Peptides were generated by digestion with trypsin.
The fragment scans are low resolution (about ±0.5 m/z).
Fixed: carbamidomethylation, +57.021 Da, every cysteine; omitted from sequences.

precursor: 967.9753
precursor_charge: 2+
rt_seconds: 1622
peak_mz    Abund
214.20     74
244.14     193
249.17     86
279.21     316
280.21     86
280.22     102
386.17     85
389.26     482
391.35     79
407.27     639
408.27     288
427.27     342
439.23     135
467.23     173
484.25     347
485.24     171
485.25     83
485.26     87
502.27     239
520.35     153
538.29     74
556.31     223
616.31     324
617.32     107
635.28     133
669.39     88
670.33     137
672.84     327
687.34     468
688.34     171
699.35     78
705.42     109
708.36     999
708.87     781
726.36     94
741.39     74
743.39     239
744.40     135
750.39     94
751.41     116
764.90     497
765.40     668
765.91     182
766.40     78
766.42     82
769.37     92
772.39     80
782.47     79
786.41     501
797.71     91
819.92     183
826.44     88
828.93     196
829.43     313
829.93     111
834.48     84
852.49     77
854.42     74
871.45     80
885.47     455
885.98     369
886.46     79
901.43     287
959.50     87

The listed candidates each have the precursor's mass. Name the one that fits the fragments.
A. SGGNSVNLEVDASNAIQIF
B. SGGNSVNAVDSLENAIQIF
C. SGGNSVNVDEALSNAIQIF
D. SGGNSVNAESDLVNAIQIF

Answer B: SGGNSVNAVDSLENAIQIF.

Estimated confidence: 99%
Peak annotations: 407.27 = y3, 786.41 = b9, 389.26 = y3-H2O, 687.34 = b8, 484.25 = b6-H2O, 616.31 = b7, 279.21 = y2, 901.43 = b10, 502.27 = b6, 688.34 = b8 M+1, 520.35 = y4, 670.33 = b8-NH3, 705.42 = y6, 617.32 = b7 M+1, 769.37 = b9-NH3, 669.39 = b8-H2O, 386.17 = b5-NH3, 834.48 = y7